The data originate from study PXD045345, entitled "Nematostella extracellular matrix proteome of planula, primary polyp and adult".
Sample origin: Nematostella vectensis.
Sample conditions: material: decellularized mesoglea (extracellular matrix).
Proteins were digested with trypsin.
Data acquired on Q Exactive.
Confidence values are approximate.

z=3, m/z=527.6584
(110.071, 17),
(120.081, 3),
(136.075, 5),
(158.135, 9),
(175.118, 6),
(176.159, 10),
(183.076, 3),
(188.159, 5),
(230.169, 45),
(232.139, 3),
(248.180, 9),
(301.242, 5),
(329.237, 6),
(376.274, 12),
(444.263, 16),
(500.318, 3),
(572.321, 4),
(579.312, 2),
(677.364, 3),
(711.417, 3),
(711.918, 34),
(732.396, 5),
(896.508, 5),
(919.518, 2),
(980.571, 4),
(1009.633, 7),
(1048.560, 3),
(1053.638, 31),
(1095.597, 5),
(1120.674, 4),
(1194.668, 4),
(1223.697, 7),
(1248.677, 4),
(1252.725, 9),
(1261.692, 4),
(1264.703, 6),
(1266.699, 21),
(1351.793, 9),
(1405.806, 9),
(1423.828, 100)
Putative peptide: (tmt)-VDQFK(tmt)EK(tmt) [95%]
Modifications: a TMT 6/10/11-plex tag on the N-terminus, a TMT 6/10/11-plex tag on K5 and a TMT 6/10/11-plex tag on K7 | Backbone bonds with an ion: 4 of 6 | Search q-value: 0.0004 | Protein: Laminin subunit beta-1 (NEMVEDRAFT_v1g187372, A7S9X8) | Residues: 1690-1696 | Protein's organism: Nematostella vectensis | Neutral mass: 1579.953 Da | Stretches of unproven order: F4-E6
Assignments:
(110.071, 17) [unassigned],
(120.081, 3) [immonium F],
(136.075, 5) [unassigned],
(158.135, 9) [unassigned],
(175.118, 6) [unassigned],
(176.159, 10) [unassigned],
(183.076, 3) [unassigned],
(188.159, 5) [unassigned],
(230.169, 45) [tag ion],
(232.139, 3) [unassigned],
(248.180, 9) [unassigned],
(301.242, 5) [a1],
(329.237, 6) [b1],
(376.274, 12) [y1],
(444.263, 16) [b2],
(500.318, 3) [unassigned],
(572.321, 4) [b3],
(579.312, 2) [unassigned],
(677.364, 3) [unassigned],
(711.417, 3) [unassigned],
(711.918, 34) [unassigned],
(732.396, 5) [unassigned],
(896.508, 5) [unassigned],
(919.518, 2) [unassigned],
(980.571, 4) [unassigned],
(1009.633, 7) [y4],
(1048.560, 3) [unassigned],
(1053.638, 31) [unassigned],
(1095.597, 5) [unassigned],
(1120.674, 4) [y5-17],
(1194.668, 4) [unassigned],
(1223.697, 7) [unassigned],
(1248.677, 4) [unassigned],
(1252.725, 9) [y6],
(1261.692, 4) [unassigned],
(1264.703, 6) [unassigned],
(1266.699, 21) [unassigned],
(1351.793, 9) [unassigned],
(1405.806, 9) [unassigned],
(1423.828, 100) [unassigned]